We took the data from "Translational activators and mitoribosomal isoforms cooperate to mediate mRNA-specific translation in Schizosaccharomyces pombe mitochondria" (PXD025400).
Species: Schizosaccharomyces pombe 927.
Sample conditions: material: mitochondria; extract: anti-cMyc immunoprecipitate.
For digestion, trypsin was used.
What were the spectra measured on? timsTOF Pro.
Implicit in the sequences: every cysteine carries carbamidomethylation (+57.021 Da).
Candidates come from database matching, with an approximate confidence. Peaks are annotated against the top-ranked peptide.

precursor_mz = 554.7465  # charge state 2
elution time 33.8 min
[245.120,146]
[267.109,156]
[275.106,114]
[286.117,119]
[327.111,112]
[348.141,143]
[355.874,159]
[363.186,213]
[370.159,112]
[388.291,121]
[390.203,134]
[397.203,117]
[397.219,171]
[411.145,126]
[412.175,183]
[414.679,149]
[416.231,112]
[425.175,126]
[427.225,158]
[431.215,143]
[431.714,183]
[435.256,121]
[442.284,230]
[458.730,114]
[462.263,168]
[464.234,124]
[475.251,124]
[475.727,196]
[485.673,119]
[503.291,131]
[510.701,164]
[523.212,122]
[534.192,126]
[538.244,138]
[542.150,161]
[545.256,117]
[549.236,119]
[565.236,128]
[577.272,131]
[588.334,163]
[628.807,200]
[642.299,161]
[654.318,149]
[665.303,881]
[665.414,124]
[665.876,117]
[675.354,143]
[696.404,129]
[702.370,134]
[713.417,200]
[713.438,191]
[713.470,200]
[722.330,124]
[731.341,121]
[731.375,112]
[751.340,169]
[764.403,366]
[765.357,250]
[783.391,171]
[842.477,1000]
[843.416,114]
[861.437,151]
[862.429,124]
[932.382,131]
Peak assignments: 245.120: y2-NH3, 327.111: b3-H2O, 431.215: y8++, 464.234: y4, 665.303: y6, 843.416: y8-H2O, 861.437: y8
Proposed sequence: CSPVNSMASR (fairly high)
Molecular formula: C42H73N15O16S2
Monoisotopic mass: 1107.4801 Da
Precursor error: -1.5 ppm
Matched intensity: 15%
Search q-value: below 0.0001
Stretches of unproven order: C1-S2, P3-V4, N5-S6, M7-R10